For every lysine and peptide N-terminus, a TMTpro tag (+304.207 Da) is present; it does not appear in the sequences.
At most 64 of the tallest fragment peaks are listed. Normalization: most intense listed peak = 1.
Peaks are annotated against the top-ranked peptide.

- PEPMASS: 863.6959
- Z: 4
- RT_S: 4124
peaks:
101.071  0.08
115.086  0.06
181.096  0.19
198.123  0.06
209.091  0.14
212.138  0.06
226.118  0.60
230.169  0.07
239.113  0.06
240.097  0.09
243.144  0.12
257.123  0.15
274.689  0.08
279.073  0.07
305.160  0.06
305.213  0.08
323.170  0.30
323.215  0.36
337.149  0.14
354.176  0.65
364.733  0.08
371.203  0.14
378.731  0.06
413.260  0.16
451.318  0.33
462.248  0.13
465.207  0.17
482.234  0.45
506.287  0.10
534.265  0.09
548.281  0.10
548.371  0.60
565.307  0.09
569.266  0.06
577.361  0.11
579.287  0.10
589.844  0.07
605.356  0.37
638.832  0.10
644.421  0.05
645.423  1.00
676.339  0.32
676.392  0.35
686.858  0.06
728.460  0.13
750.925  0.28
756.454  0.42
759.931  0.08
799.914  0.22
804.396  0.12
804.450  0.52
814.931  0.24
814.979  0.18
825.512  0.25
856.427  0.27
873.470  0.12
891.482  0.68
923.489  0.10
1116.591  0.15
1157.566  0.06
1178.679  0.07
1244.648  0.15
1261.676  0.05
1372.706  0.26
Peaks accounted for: 451.318: y1 +K, 548.371: y2 +P, 274.689: y2^2, 645.423: y3 +P, 323.215: y3^2, 923.489: y5 +PT[Phospho], 462.248: y5^2, 638.832: y8^2 +PQQ, 799.914: y11^2 +PPQ, 506.287: b3 +GSG, 605.356: b4 +V, 676.392: b5 +A, 804.450: b6 +Q, 891.482: b7 +S, 1116.591: b9 +PQ, 1244.648: b10 +Q, 1372.706: b11 +Q, 728.460: y4-H3PO4, 364.733: y4-H3PO4^2, 825.512: y5-H3PO4, 413.260: y5-H3PO4^2, 1178.679: y8-H3PO4, 589.844: y8-H3PO4^2, 750.925: y11-H3PO4^2, 873.470: b7-H2O, 577.361: a4, 198.123: internal-PQ-CO, 226.118: internal-PQ, 257.123: internal-QQ, 279.073: internal-PT[Phospho], 323.170: internal-QPP, 354.176: internal-PQQ, 482.234: internal-PQQQ, 548.281: internal-PPQPQ, 579.287: internal-PQQQP, 676.339: internal-PQQQPP, 101.071: Q immonium, 305.213: intact tag
Best match: GSGVAQSPQQQPQQQPPQPQQPT[Phospho]PPK 0.99
Intensity explained: 76%
Bond coverage: 14 of 25
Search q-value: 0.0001
Stretches of unproven order: G1-G3, P8-Q9, P12-Q15, P16-Q18, P19-Q21, P22-T23

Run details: Sample conditions: fraction: 1. Enzyme used for proteolysis: trypsin. Tandem mass spectra were obtained by HCD.